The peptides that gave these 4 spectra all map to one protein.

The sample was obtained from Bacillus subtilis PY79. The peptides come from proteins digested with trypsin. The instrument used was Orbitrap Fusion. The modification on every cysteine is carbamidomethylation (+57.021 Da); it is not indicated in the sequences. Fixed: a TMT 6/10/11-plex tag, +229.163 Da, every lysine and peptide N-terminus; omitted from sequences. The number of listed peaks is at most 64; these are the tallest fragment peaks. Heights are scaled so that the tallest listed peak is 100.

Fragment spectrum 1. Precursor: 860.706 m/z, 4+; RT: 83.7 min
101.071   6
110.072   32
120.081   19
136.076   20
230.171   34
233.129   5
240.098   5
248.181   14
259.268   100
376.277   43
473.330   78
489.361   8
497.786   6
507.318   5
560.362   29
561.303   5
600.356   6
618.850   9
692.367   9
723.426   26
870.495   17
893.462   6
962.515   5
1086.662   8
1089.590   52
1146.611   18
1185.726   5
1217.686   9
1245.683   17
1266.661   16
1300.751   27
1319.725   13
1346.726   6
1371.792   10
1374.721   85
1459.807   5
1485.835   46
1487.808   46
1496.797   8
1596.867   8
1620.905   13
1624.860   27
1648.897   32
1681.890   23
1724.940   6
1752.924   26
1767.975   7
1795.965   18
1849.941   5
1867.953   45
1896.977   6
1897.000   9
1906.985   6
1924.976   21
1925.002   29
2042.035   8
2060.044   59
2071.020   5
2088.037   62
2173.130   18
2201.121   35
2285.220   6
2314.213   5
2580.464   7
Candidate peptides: {"ALADKEVDANYFQHIPYLEQEMK": 0.99}
Labelled peaks: b10 = 1485.835, y1 = 376.277, intact tag = 230.171, immonium H = 110.072, b11 = 1648.897, b8 = 1300.751, immonium Y = 136.076, immonium F = 120.081, b12 = 1795.965, y8 = 1266.661, a11 = 1620.905, b9 = 1371.792, b6 = 1086.662, a12 = 1767.975, y5 = 893.462, immonium Q = 101.071, b4 = 600.356, b13-NH3 = 1906.985, b7 = 1185.726, y2 = 507.318, b13²⁺ = 962.515

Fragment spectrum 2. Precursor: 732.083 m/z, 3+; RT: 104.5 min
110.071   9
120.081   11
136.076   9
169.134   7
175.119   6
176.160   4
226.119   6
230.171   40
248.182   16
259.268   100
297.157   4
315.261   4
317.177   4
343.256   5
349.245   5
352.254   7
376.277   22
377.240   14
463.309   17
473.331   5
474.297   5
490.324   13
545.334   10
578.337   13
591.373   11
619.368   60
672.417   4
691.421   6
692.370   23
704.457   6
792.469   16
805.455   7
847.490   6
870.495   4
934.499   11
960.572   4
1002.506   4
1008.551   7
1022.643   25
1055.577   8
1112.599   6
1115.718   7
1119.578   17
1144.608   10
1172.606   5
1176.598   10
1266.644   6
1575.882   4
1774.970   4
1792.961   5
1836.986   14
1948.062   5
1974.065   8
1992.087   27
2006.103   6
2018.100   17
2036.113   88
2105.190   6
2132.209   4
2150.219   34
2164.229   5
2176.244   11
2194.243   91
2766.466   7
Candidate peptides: {"MLAM(+15.99)LENAGLITLDSK": 0.90}
Labelled peaks: p = 2194.243, intact tag = 230.171, b4 = 692.370, y1 = 376.277, y2 = 463.309, b8 = 1119.578, y5 = 792.469, y3 = 578.337, b6 = 934.499, b3 = 545.334, b9 = 1176.598, b8-CH4SO = 1055.577, b5 = 805.455, b9-CH4SO = 1112.599, y4 = 691.421, b2 = 474.297, b6-CH4SO = 870.495

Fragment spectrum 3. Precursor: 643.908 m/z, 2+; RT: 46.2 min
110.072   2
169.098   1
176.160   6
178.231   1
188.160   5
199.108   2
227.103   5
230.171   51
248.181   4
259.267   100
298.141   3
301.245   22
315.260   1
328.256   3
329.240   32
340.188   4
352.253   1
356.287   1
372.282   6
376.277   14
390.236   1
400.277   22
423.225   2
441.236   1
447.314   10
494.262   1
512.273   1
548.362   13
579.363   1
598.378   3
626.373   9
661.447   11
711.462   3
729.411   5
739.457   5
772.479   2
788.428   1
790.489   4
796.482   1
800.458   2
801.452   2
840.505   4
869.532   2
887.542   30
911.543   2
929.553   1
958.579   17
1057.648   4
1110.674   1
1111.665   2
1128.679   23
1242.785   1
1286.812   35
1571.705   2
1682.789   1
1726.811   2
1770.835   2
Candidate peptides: {"VAPELTAK": 0.99}
Labelled peaks: intact tag = 230.171, p = 1286.812, b1 = 329.240, y6 = 887.542, b2 = 400.277, a1 = 301.245, y7 = 958.579, y1 = 376.277, y3 = 548.362, y4 = 661.447, y2 = 447.314, b4 = 626.373, a2 = 372.282, b5 = 739.457, internal-PE = 227.103, y5 = 790.489, b6 = 840.505, internal-PEL = 340.188, a4 = 598.378, internal-APE = 298.141, a5 = 711.462, b7 = 911.543, internal-PE-CO = 199.108, y6-H2O = 869.532, y5-H2O = 772.479, internal-PELTA = 512.273, internal-PELT = 441.236, internal-AP = 169.098

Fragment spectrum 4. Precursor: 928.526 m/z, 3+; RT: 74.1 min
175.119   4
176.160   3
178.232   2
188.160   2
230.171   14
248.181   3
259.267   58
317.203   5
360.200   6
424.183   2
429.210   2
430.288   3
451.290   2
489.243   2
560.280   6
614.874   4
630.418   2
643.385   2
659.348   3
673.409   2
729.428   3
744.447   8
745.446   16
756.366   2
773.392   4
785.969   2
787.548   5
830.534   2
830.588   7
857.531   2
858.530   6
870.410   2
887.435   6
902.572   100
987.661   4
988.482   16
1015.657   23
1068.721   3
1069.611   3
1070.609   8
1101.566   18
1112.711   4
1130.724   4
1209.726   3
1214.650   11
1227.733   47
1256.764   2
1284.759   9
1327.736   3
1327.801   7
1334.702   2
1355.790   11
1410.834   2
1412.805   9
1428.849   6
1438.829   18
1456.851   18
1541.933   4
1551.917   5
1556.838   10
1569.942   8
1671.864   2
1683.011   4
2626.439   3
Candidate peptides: {"SLKDLPDGATIILTNNVAEQGR": 0.99}
Labelled peaks: b4 = 902.572, b7 = 1227.733, b5 = 1015.657, b10-H2O = 1438.829, y10 = 1101.566, b10 = 1456.851, y9 = 988.482, intact tag = 230.171, y11 = 1214.650, b9 = 1355.790, y15 = 1556.838, b8 = 1284.759, b11 = 1569.942, a9 = 1327.801, y3 = 360.200, a10 = 1428.849, y8 = 887.435, y5 = 560.280, b3 = 787.548, b11-H2O = 1551.917, b1 = 317.203, a5 = 987.661, b12 = 1683.011, a11 = 1541.933, y1 = 175.119, b6 = 1112.711, y7 = 773.392, y6 = 659.348, y12 = 1327.736, b2 = 430.288, b7-H2O = 1209.726, y8-NH3 = 870.410, a8 = 1256.764, y4 = 489.243, y16 = 1671.864, internal-TNNV = 429.210, y7-NH3 = 756.366

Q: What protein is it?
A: Methionine-binding lipoprotein MetQ (metQ, O32167).

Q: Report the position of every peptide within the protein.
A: ALADKEVDANYFQHIPYLEQEMK (74-96), SLKDLPDGATIILTNNVAEQGR (123-144), MLAMLENAGLITLDSK (145-160), VAPELTAK (183-190).

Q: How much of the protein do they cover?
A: 25% coverage, from 69 of 274 residues.